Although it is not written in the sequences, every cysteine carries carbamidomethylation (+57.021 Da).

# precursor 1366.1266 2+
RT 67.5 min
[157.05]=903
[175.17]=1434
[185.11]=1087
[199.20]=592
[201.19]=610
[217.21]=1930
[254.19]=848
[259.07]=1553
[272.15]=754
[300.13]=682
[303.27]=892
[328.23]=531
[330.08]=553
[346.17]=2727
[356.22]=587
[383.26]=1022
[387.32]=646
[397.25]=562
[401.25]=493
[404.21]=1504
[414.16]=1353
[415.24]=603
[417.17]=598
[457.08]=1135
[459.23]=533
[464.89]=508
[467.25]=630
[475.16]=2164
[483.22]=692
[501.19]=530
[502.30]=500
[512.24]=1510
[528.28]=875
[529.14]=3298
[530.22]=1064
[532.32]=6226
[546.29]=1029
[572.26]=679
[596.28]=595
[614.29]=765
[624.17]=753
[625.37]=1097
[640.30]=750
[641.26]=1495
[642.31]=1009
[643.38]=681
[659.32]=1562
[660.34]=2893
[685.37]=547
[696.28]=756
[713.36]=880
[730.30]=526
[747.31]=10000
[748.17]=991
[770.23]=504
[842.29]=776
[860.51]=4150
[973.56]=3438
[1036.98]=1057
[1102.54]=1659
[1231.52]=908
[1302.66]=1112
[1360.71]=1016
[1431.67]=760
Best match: ALSEEEPSDNDLAEEELLSQGATQR [high, 99%]
Modified residues: none
Formula: C111H179N31O49
Precursor mass error: -3.0 ppm
Backbone bonds with an ion: 18 of 24
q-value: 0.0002
Observed mass: 2730.239 Da
Stretches of unproven order: A1-L2, P7-L12
Annotation: 157.05 (y1-H2O or a2), 175.17 (y1), 185.11 (b2), 254.19 (b3-H2O), 272.15 (b3), 303.27 (y2), 383.26 (b4-H2O), 387.32 (y3-NH3), 401.25 (b4), 404.21 (y3), 475.16 (y4), 512.24 (b5-H2O), 530.22 (b5), 532.32 (y5), 641.26 (b6-H2O), 659.32 (b6), 660.34 (y6), 730.30 (y7-NH3), 747.31 (y7), 748.17 (y7 isotope), 860.51 (y8), 973.56 (y9), 1036.98 (y19++), 1102.54 (y10), 1231.52 (y11), 1360.71 (y12), 1431.67 (y13)

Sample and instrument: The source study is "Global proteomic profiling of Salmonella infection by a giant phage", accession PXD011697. Peptides were generated by digestion with trypsin. Note that the instrument was Orbitrap Fusion Lumos. Fragment masses are of low resolution, good to about 0.5 m/z.